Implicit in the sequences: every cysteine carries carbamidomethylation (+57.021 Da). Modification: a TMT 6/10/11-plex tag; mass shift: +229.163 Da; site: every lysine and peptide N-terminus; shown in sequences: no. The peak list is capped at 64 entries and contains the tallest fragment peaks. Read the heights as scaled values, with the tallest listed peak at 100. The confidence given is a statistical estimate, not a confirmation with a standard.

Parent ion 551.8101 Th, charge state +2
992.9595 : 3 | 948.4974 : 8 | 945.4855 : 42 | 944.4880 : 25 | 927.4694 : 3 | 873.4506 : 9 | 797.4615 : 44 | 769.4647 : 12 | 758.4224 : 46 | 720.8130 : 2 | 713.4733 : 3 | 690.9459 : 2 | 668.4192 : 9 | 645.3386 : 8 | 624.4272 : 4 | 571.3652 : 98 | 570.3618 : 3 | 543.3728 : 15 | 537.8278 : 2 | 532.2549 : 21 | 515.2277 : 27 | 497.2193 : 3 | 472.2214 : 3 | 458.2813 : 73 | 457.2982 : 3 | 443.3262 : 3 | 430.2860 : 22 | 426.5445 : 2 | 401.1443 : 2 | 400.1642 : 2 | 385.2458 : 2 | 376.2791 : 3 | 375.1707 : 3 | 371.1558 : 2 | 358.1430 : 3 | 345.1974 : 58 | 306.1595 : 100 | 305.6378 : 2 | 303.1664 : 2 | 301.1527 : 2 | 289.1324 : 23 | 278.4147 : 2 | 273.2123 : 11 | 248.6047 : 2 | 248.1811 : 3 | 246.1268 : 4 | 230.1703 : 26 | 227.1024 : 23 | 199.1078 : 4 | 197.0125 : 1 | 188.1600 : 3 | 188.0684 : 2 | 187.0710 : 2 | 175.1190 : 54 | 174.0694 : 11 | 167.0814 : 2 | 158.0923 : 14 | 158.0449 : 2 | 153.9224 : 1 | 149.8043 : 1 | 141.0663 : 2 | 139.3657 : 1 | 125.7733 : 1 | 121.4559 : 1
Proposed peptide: DLLPEMR
How sure: 99%
Modified residues: only the fixed ones
Formula: C45[13C]4H84N11[15N]O14S
Calculated mass: 1101.6055 Da
Explained intensity: 78%
Bonds covered: 6 of 6
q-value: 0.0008
Species: Homo sapiens
Order not shown by the fragments: none
Fragment assignments: 158.09 -> y1-NH3, 175.12 -> y1, 199.11 -> internal PE-CO, 227.10 -> internal PE, 230.17 -> cleaved tag, 289.13 -> y2-NH3, 306.16 -> y2, 345.20 -> b1, 358.14 -> internal PEM, 430.29 -> a2, 458.28 -> b2, 515.23 -> y4-NH3, 532.25 -> y4, 543.37 -> a3, 571.37 -> b3, 645.34 -> y5, 668.42 -> b4, 758.42 -> y6, 769.46 -> a5, 797.46 -> b5

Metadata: Taxonomy: Homo sapiens. Digestion was done with trypsin. The spectra come from Q Exactive, and fragmentation was by HCD.